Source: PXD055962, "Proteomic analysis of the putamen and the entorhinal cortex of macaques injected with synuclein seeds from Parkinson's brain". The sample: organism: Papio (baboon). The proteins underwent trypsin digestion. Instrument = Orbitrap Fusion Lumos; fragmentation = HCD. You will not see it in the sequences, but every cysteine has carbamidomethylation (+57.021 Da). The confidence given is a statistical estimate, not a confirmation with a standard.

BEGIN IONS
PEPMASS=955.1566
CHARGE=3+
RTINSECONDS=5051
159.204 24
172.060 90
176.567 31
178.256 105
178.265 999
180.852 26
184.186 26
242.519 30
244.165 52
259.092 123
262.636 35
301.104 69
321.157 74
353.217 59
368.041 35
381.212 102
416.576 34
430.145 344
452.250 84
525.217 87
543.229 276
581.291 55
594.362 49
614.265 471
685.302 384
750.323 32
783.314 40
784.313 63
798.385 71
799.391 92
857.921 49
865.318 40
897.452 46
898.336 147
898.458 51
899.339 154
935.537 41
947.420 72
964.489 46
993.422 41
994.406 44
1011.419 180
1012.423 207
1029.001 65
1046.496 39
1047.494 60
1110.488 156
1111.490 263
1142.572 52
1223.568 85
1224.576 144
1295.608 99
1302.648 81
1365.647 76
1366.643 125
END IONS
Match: (pyro)-QVAVAELLENVGQVNEHDGGVQPGPVPK (confidence 90%)
Formula: C125H199N35O42
Calculated mass: 2862.4512 Da
Error: -1.1 ppm
Explained intensity: 10%
Bonds covered: 9 of 27
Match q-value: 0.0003
Precursor neutral mass: 2862.448 Da
Identified fragments:
244.165  y2
353.217  a4
381.212  b4
452.250  b5
581.291  b6
594.362  y6
857.921  y17 2+
898.458  b17-H2O 2+
935.537  y10
964.489  y19 2+
1029.001  y20 2+